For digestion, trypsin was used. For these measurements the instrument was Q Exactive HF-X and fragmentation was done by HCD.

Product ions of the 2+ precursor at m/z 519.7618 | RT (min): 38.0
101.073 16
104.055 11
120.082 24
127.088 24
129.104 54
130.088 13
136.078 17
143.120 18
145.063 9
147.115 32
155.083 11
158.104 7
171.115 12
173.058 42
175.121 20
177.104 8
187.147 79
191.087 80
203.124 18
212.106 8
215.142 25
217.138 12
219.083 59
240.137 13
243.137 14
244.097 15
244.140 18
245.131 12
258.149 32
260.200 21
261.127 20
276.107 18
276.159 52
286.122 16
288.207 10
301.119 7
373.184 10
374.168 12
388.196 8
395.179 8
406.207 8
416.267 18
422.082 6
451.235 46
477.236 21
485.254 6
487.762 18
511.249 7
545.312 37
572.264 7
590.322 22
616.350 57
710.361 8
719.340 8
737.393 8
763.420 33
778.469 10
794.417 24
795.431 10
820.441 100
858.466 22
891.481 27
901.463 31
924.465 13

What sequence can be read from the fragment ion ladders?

The precursor at m/z 519.7618, charge 2+, has a neutral mass of 1037.509 Da.

y-ion series, C-terminus onward, starting at 19.018 (water plus a proton):
y1 175.121: +156.103 = R
y2 288.207: +113.086 = L/I
y3 416.267: +128.060 = Q
y4 545.312: +129.045 = E
y5 616.350: +71.038 = A
y6 763.420: +147.070 = F
y7 820.441: +57.021 = G
y8 891.481: +71.040 = A
Last y ion to whole peptide (MH+): 147.04 = M(+15.99)

b-ion ladder, read starting at the N-terminus, from a single proton (1.007):
b2 219.083: +218.076 = a gap (could be A + M(+15.99), or M + S, in either order)
b3 276.107: +57.024 = G

The matched peptide reads M[+15.9949]AGFAEQLR and has a calculated mass of 1037.496 Da. The masses do not tell L from I, so that choice is not read from the ladders.

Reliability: 99%
What each peak is: 175.121 [y(1) +R], 288.207 [y(2) +L], 416.267 [y(3) +Q], 545.312 [y(4) +E], 616.350 [y(5) +A], 763.420 [y(6) +F], 820.441 [y(7) +G], 891.481 [y(8) +A], 219.083 [b(2) +M[+15.9949]A], 276.107 [b(3) +G], 155.083 [b(2)-CH4SO], 212.106 [b(3)-CH4SO], 191.087 [a(2)], 487.762 [prec-CH4SO++], 511.249 [prec-NH3++], 101.073 [immonium Q], 104.055 [immonium M], 120.082 [immonium F]